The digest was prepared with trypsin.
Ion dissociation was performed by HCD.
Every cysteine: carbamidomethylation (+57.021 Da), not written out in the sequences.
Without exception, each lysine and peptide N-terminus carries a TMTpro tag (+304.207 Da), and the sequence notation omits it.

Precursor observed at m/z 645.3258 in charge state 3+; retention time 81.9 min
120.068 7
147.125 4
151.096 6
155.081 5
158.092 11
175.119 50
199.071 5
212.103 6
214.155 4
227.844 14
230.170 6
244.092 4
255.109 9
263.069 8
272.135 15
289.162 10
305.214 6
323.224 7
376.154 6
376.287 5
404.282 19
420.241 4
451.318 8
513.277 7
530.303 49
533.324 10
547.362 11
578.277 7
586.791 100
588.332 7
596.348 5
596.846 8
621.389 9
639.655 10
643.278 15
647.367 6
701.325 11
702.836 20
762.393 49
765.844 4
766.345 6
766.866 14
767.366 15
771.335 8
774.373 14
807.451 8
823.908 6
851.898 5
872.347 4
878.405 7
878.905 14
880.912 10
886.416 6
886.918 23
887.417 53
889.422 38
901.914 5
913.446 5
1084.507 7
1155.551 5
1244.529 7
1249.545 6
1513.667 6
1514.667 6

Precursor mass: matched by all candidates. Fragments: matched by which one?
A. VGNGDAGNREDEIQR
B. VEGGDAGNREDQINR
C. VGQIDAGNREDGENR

The answer is VEGGDAGNREDQINR, option B.

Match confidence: almost certain, 99%
Matched peaks: 158.092 (y1-NH3) | 175.119 (y1) | 244.092 (int(DQ)) | 272.135 (y2-NH3) | 289.162 (y2) | 305.214 (whole tag) | 376.287 (a1) | 404.282 (b1) | 513.277 (y4-NH3) | 530.303 (y4) | 533.324 (b2) | 578.277 (y10-NH3²⁺) | 586.791 (y10²⁺) | 639.655 (precursor-NH3³⁺) | 647.367 (b4) | 701.325 (y13²⁺) | 702.836 (b11²⁺) | 762.393 (b5) | 765.844 (y14²⁺) | 766.345 (y14²⁺ 13C) | 766.866 (b12²⁺) | 767.366 (b12²⁺ 13C) | 774.373 (y6) | 913.446 (y7-NH3) | 1084.507 (y9-NH3) | 1155.551 (y10-NH3) | 1513.667 (y14-NH3) | 1514.667 (y14-NH3 13C)